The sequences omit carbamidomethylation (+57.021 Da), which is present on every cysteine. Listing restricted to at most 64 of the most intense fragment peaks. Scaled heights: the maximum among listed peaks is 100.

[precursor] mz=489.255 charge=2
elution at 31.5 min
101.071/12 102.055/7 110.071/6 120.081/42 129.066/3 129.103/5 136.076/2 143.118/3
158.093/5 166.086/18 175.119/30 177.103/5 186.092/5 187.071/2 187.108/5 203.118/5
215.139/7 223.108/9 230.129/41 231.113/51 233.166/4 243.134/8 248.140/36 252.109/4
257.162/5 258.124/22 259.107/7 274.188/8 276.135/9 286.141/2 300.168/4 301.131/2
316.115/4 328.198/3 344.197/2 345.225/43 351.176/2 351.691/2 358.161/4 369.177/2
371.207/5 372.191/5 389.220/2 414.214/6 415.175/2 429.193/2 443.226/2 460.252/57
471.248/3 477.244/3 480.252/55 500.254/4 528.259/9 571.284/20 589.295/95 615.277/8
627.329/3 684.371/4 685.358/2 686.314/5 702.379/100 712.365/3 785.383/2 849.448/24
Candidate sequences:
1) QFLEDAVR, near certain
PTMs: none
Chemical formula: C43H68N12O14
Backbone bonds with an ion: 7 of 7
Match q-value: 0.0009
Protein: Transcription intermediary factor 1-beta (TRIM28, Q13263)
Position in protein: 243-250
Organism: Homo sapiens
Cleavage: one end was not made by the enzyme
Order not shown by the fragments: none
Matched peaks: 101.07: a1; 102.06: E immonium; 120.08: F immonium; 158.09: y1-NH3; 175.12: y1; 187.07: int DA; 215.14: int LE-CO; 243.13: int LE; 248.14: a2; 257.16: y2-NH3; 258.12: b2-H2O; 259.11: b2-NH3; 274.19: y2; 276.14: b2; 286.14: int DAV; 316.12: int EDA; 328.20: y3-NH3; 345.23: y3; 351.69: y6^2; 358.16: int LED; 371.21: b3-H2O; 372.19: b3-NH3; 389.22: b3; 443.23: y4-NH3; 460.25: y4; 480.25: p-H2O^2; 500.25: b4-H2O; 571.28: y5-H2O; 589.30: y5; 615.28: b5-H2O; 684.37: y6-H2O; 685.36: y6-NH3; 686.31: b6-H2O; 702.38: y6; 785.38: b7-H2O; 849.45: y7

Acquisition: This one is from Homo sapiens. The study examines how casein kinase 1 epsilon (CK1ε) controls the conformation of Dishevelled-3 (DVL3) in the Wnt pathway. For mass spectrometry, FLAG-DVL3 was overexpressed in HEK293 cells with or without the studied kinase, immunoprecipitated and gel-separated, and the DVL3 band was analysed for protein identification and phosphosites. Experimental condition: strain: HEK293; material: immunoprecipitated FLAG-DVL3 gel band from cells; genotype: FLAG-DVL3 overexpression; extract: in-gel trypsin/chymotrypsin digest, unenriched; method: nanoLC-MS/MS DDA HCD, 65 min gradient. Cleavage enzyme: trypsin. Fragmented using HCD.